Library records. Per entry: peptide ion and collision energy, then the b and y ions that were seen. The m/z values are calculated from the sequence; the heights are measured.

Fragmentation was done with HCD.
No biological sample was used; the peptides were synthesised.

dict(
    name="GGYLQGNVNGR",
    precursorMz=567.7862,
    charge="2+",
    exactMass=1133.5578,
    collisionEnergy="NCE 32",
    masses=np.array([616.316,744.375,278.114,346.183,857.459,559.295,391.198,445.252,232.140,372.691,429.233,175.119,519.256]),
    heights=np.array([100,72,69,16,16,11,10,9,7,4,4,3,1]),
    ann=["y6","y7","b3","y3","y8","y5","b4","y4","y2","y7²⁺","y8²⁺","y1","b5"]
)

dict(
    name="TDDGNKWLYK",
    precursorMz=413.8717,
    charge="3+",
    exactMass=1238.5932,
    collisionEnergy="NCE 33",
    masses=np.array([147.113,310.176,609.340,423.260,454.753,217.082,512.267,737.434,569.780,908.499,426.242,369.221,851.477,332.109]),
    heights=np.array([100,89,34,30,22,19,16,13,11,9,5,4,4,2]),
    ann=["y1","y2","y4","y3","y7²⁺","b2","y8²⁺","y5","y9²⁺","y7","y6²⁺","y5²⁺","y6","b3"]
)

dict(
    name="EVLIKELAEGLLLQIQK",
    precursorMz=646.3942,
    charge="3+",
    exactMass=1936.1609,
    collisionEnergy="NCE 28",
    masses=np.array([629.398,742.482,516.314,1082.609,147.113,229.118,855.032,912.588,388.255,741.948,342.202,371.745,798.490,1195.693,275.171,598.350]),
    heights=np.array([100,83,44,36,28,28,25,22,14,14,11,11,11,11,8,8]),
    ann=["y5","y6","y4","b10","y1","b2","y15²⁺","y8","y3","y13²⁺","b3","y6²⁺","y14²⁺","b11","y2","b11²⁺"]
)

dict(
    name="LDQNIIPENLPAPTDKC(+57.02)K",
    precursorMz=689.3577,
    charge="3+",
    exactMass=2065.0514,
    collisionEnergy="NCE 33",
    masses=np.array([916.456,685.343,748.366,471.220,584.304,741.885,1369.678,458.731,435.238,374.687,697.388,819.403,229.118,307.143,357.177,550.265,1029.540,1143.583,1037.526,147.113,572.295,636.816,651.313,855.448,919.477,1272.625,410.205,515.273,923.483]),
    heights=np.array([100,54,53,25,24,24,21,14,12,11,11,11,10,10,10,6,6,5,4,3,3,3,3,3,3,3,2,2,1]),
    ann=["y8","y12²⁺","y6","b4","b5","y13²⁺","y12","y8²⁺","y3","y6²⁺","b6","y7","b2","y2","b3","y4","y9","y10","b9","y1","y10²⁺","y11²⁺","y5","y15²⁺","y16²⁺","y11","y7²⁺","y9²⁺","b8"]
)

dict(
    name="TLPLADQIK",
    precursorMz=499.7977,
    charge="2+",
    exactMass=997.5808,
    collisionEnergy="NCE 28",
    masses=np.array([392.732,784.456,574.320,215.139,687.404,388.255,503.282]),
    heights=np.array([100,39,11,10,6,1,1]),
    ann=["y7²⁺","y7","y5","b2","y6","y3","y4"]
)

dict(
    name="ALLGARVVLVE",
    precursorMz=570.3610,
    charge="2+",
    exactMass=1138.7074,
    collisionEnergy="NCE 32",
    masses=np.array([893.593,955.594,780.509,842.509,148.060,247.129,185.128,992.661,681.441,582.372,355.234,785.488,298.213]),
    heights=np.array([100,54,49,45,41,29,28,22,11,6,4,4,3]),
    ann=["b9","y9","b8","y8","y1","y2","b2","b10","b7","b6","b4","y7","b3"]
)

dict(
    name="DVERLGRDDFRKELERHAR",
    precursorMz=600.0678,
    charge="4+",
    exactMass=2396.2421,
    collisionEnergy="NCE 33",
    masses=np.array([447.921,471.244,486.264,528.757,175.119,671.379,391.225,728.892,270.162,383.215,413.730,524.606,941.480]),
    heights=np.array([100,44,44,38,25,25,19,19,12,6,6,6,6]),
    ann=["y10³⁺","b8²⁺","y11³⁺","b9²⁺","y1","y10²⁺","y6²⁺","y11²⁺","y4²⁺","y3","b7²⁺","y12³⁺","b8"]
)

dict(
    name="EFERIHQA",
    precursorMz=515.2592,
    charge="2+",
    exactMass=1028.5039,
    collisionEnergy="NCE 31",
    masses=np.array([812.405,470.735,406.706,218.114,562.262,675.346,355.172,753.400]),
    heights=np.array([100,33,26,24,23,22,14,14]),
    ann=["b6","b7²⁺","b6²⁺","y2","b4","b5","y3","y6"]
)